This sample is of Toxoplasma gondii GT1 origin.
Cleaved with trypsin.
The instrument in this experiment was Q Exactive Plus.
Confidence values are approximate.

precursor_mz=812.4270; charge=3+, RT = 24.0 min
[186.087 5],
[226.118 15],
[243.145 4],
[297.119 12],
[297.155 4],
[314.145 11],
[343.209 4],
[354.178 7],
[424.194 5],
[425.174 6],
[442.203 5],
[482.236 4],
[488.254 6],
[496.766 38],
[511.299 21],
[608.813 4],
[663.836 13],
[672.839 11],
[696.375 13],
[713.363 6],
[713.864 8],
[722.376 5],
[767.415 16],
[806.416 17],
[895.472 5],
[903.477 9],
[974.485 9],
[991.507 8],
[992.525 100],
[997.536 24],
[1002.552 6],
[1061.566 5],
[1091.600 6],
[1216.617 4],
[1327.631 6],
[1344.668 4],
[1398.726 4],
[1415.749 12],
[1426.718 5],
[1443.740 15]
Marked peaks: 343.209 y(3) +PAR; 511.299 y(5) +PA; 696.375 y(7) +GQ; 767.415 y(8) +A; 895.472 y(9) +Q; 992.525 y(10) +P; 496.766 y(10)++; 1091.600 y(11) +V; 997.536 y(20)++; 1061.566 y(21)++ +Q; 186.087 b(2) +QG; 314.145 b(3) +Q; 442.203 b(4) +Q; 991.507 b(9); 1216.617 b(12) +PAG; 608.813 b(12)++; 1344.668 b(13) +Q; 672.839 b(13)++; 1443.740 b(14) +V; 722.376 b(14)++; 488.254 y(10)-NH3++; 297.119 b(3)-NH3; 424.194 b(4)-H2O; 425.174 b(4)-NH3; 974.485 b(9)-NH3; 663.836 b(13)-H2O++; 1426.718 b(14)-NH3; 713.363 b(14)-H2O++; 713.864 b(14)-NH3++; 1415.749 a(14); 806.416 p-H2O+++; 226.118 int QP; 297.155 int PQA; 354.178 int QQP; 482.236 int QQPQ
Plausible peptides:
1. QGQQPQRPAPAGQVPQAGQPAPAR: 0.99
Modifications: none; Elemental formula: C103H167N37O32; Calculated monoisotopic mass: 2434.2578 Da; Intensity explained: 94%; Cleavages seen: 12 of 23; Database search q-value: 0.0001; Species: Toxoplasma gondii